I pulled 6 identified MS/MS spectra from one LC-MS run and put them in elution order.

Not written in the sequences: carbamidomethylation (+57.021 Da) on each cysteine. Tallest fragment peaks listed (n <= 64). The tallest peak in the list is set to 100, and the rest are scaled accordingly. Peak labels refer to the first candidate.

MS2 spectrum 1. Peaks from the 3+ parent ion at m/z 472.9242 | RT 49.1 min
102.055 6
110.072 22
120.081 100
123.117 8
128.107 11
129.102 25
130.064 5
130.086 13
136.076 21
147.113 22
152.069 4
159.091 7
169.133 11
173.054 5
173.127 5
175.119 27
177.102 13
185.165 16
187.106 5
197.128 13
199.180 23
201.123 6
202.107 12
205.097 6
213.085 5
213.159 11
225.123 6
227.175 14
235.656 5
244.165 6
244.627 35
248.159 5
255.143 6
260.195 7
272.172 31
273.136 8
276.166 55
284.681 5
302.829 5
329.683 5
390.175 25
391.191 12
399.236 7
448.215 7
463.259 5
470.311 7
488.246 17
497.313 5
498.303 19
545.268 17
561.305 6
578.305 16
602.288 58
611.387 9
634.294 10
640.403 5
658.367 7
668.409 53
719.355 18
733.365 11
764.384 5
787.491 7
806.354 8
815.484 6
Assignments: y1 +R 175.119 | y2 +T 276.166 | y3 +D 391.191 | y4 +P 488.246 | y4^2 244.627 | y5 +G 545.268 | y5^2 273.136 | y6 +G 602.288 | b3 +IRE 399.236 | b4 +V 498.303 | b5 +L 611.387 | b6 +G 668.409 | b7 +F 815.484 | a4 470.311 | internal-GF-28 177.102 | internal-VL-28 185.165 | internal-GF 205.097 | internal-PD 213.085 | internal-VL 213.159 | imm. E 102.055 | imm. F 120.081
Assignment: IREVLGFGGPDTR
Estimated confidence: firm, 99%
Neutral mass: 1415.751 Da

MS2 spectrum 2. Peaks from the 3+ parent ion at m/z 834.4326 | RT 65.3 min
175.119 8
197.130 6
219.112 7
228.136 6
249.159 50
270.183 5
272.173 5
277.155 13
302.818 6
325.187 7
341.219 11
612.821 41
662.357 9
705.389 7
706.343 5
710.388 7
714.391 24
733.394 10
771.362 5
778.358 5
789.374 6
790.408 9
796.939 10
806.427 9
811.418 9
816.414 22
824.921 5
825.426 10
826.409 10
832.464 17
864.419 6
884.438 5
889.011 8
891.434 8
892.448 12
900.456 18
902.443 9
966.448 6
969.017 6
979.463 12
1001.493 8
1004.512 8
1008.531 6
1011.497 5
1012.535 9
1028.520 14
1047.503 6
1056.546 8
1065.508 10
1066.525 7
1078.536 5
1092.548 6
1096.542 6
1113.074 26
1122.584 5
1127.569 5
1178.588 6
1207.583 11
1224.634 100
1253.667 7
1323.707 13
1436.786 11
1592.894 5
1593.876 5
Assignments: y6 714.391 | y8 +GE 900.456 | y9 +Q 1028.520 | y10 +V 1127.569 | y11 +P 1224.634 | y11^2 612.821 | y12 +V 1323.707 | y12^2 662.357 | y13 +L 1436.786 | y15 +GV 1592.894 | y15^2 796.939 | y16^2 +A 832.464 | y17^2 +I 889.011 | y18^2 +C 969.017 | y19^2 +S 1012.535 | y22^2 +GGS 1113.074 | b2 +YL 277.155 | b10 966.448 | b11 +V 1065.508 | b12 +L 1178.588 | y7-18 825.426 | y7-17 826.409 | y9-17 1011.497 | y13-17^2 710.388 | b11-18 1047.503 | a2 249.159 | internal-VP 197.130 | internal-VQ 228.136 | internal-GVL 270.183 | internal-PVQ 325.187 | internal-IAGV 341.219
Assignment: YLGGSSCIAGVLVPVQGEPGRQEK
Estimated confidence: firm, 99%
Neutral mass: 2500.276 Da

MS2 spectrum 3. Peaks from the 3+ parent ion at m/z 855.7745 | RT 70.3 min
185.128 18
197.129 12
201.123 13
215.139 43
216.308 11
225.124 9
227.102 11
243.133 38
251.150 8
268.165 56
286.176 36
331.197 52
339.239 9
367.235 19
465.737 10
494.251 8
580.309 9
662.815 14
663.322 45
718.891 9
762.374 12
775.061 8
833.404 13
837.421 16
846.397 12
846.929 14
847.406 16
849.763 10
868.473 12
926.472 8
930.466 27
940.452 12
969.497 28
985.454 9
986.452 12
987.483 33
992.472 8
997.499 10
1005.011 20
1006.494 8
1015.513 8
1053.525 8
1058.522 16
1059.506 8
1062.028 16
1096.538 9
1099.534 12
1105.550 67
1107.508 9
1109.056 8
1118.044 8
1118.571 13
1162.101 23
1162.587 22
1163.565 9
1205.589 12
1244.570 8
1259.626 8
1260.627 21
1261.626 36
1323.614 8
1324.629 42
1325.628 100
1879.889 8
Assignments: y3 +PSK 331.197 | y12^2 718.891 | y15^2 +ALD 868.473 | y17^2 +SD 969.497 | y18^2 +A 1005.011 | y19^2 +N 1062.028 | y20^2 +S 1105.550 | y21^2 +I 1162.101 | y21^3 775.061 | b2 +EL 243.133 | b20^2 1118.044 | y19-17^2 1053.525 | y20-18^2 1096.538 | b2-18 225.124 | b10-17 997.499 | b20-18^2 1109.056 | a2 215.139 | precursor-18^3 849.763
Assignment: ELISNASDALDKIRYESLTDPSK
Estimated confidence: good, 90%
Neutral mass: 2564.302 Da

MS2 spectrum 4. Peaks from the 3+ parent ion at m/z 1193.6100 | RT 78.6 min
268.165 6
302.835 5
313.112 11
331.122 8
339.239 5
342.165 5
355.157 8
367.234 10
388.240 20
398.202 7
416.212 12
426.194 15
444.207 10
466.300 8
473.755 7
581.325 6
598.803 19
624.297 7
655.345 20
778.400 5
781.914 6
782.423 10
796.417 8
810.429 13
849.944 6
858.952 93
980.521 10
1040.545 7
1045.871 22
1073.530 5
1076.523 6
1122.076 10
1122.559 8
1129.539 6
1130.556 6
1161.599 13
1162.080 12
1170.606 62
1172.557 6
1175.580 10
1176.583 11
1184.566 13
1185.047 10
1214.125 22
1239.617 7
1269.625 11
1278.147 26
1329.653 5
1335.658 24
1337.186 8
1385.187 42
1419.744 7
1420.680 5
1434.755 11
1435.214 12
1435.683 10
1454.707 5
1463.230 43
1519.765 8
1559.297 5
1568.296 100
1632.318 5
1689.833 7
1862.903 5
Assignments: y3 +GRR 388.240 | y8^2 473.755 | y10^2 +SY 598.803 | y11^2 +I 655.345 | y14^2 +PGV 781.914 | y16^2 +PG 858.952 | y19^2 +GSV 980.521 | y21^2 +GE 1073.530 | y22^2 +P 1122.076 | y23^2 +P 1170.606 | y24^2 +S 1214.125 | y25^2 +Q 1278.147 | y26^2 +D 1335.658 | y27^2 +V 1385.187 | y29^2 +GV 1463.230 | y30^2 +I 1519.765 | y31^2 +P 1568.296 | y33^2 +GA 1632.318 | y34^2 +D 1689.833 | b5 444.207 | b9 810.429 | b13 1239.617 | b20 1862.903 | y16-18^2 849.944 | y23-18^2 1161.599 | y23-17^2 1162.080 | y25-17^2 1269.625 | y29-17^2 1454.707 | y31-18^2 1559.297 | b4-18 355.157 | b5-18 426.194 | a5 416.212 | internal-PIG 268.165 | internal-DQS-18 313.112 | internal-DQS 331.122 | internal-PIGV 367.234 | internal-PIGVV 466.300 | internal-PIGVVD 581.325
Assignment: SLDGAPIGVVDQSPPGEGSVPGPGVISYTTIQDGRR
Estimated confidence: firm, 99%
Neutral mass: 3577.808 Da

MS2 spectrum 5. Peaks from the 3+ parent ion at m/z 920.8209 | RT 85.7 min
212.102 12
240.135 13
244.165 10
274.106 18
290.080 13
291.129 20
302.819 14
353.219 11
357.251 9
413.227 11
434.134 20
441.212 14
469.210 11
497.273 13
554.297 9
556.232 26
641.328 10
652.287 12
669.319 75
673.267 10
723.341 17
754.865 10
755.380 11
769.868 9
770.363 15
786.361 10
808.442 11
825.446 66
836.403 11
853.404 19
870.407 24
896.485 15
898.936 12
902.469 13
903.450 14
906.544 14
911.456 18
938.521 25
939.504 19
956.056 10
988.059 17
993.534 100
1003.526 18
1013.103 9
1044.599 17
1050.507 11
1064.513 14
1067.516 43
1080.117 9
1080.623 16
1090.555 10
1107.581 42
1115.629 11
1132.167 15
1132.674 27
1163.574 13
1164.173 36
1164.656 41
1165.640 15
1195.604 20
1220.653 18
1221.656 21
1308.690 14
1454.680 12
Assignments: y3 +FM(+15.99)K 441.212 | y6 +SVQ 755.380 | y9 +PNT 1067.516 | y10 +K 1195.604 | y11 +L 1308.690 | y17^2 938.521 | y18^2 +V 988.059 | y19^2 +L 1044.599 | y20^2 +A 1080.117 | y21^2 +A 1115.629 | y22^2 +P 1164.173 | b3 +SGE 274.106 | b4 +C 434.134 | b7 +PAA 673.267 | b20^2 1003.526 | y9-17 1050.507 | y18-64^2 956.056 | y22-64^2 1132.167 | internal-PAA 240.135 | internal-PAAL 353.219 | y20^2 iso1 1080.623 | y22-64^2 iso1 1132.674
Assignment: SGECPAALVGGINLLLKPNTSVQFM(+15.99)K
Estimated confidence: good, 90%
Neutral mass: 2759.441 Da

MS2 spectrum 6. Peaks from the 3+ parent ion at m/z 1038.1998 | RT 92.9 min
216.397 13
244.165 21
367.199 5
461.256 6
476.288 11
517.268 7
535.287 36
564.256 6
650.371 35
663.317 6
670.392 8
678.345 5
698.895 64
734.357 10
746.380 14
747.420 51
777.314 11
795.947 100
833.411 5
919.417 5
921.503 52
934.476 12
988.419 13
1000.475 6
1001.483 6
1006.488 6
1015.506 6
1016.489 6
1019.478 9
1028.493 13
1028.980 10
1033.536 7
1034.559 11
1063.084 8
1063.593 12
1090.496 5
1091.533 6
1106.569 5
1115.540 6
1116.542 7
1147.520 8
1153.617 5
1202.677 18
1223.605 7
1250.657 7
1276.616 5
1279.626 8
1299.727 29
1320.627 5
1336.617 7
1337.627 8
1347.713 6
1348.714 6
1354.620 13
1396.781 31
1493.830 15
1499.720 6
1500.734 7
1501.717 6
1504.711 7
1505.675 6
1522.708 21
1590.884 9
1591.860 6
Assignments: y2 +PK 244.165 | y9 921.503 | y9^2 461.256 | y12 +PAL 1202.677 | y13 +P 1299.727 | y13^2 650.371 | y14 +P 1396.781 | y14^2 698.895 | y15 +P 1493.830 | y15^2 747.420 | y16 +P 1590.884 | y16^2 795.947 | y22^2 1063.084 | b7 777.314 | b9 +PN 988.419 | b13 1354.620 | b15 +PA 1522.708 | b15-17 1505.675 | internal-PPTA 367.199 | internal-PPPAL 476.288 | internal-PPTAPA 535.287 | y22^2 iso1 1063.593
Assignment: DLFGPCSPNPPTAPAPPPPPALPPPLSGEPK
Estimated confidence: good, 90%
Neutral mass: 3111.578 Da

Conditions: The sample material stems from Mus musculus. Recorded for this sample: strain: C57BL/6; material: jejunum enterocytes. The enzyme used for digestion was trypsin. Frag. method: HCD.